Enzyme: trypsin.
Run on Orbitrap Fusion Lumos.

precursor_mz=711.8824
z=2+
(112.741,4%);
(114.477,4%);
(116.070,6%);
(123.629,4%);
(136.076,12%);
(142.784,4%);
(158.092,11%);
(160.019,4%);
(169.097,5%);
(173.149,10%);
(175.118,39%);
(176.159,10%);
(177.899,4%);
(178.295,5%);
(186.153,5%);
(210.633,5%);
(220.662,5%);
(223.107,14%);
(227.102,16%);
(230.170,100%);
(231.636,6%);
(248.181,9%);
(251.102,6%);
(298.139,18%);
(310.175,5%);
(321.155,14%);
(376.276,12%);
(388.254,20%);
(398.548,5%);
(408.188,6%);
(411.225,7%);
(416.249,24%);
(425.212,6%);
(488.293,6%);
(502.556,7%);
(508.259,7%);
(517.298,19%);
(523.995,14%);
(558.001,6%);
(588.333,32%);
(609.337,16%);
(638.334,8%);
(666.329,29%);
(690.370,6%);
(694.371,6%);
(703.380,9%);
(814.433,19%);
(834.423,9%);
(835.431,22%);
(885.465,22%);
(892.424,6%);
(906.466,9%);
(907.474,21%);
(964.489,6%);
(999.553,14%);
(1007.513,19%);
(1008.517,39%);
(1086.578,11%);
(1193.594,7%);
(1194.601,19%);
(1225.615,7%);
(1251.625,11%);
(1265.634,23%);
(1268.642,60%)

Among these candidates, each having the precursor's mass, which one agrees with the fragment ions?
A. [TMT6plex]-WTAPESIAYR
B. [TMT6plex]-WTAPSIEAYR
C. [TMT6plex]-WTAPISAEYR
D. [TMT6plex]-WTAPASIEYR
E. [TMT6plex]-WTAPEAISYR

E = [TMT6plex]-WTAPEAISYR.

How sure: 0.99
Annotation:
* 136.076 = immonium Y
* 158.092 = y1-NH3
* 175.118 = y1
* 230.170 = whole tag
* 298.139 = internal APE
* 321.155 = y2-NH3
* 388.254 = a1
* 408.188 = y3-NH3
* 411.225 = internal PEAI
* 416.249 = b1
* 425.212 = y3
* 517.298 = b2
* 588.333 = b3
* 609.337 = y5
* 814.433 = b5
* 835.431 = y7
* 885.465 = b6
* 906.466 = y8
* 1007.513 = y9